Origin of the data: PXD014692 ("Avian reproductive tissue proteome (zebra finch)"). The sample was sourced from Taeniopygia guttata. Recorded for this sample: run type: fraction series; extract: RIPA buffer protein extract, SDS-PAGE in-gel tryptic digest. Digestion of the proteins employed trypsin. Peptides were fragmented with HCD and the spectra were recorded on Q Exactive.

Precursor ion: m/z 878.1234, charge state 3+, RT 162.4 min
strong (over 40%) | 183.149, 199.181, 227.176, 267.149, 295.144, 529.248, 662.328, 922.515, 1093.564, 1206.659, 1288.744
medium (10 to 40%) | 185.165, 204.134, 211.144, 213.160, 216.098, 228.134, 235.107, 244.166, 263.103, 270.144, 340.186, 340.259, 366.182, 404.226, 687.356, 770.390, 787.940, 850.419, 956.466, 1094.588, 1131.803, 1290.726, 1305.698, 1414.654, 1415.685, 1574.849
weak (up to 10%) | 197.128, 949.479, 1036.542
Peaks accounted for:
y2 +GK: 204.134
y8: 922.515
y9 +N: 1036.542
y10 +G: 1093.564
y11 +L: 1206.659
y15: 1574.849
y15²⁺: 787.940
b2 +FF: 295.144
b3 +A: 366.182
a2: 267.149
internal-PTA: 270.144
Possible identities:
1) FFASFGNLSSPTAVLGNPK[Carboxymethyl]VQAHGK, probability 0.35
2) anything else, probability 0.65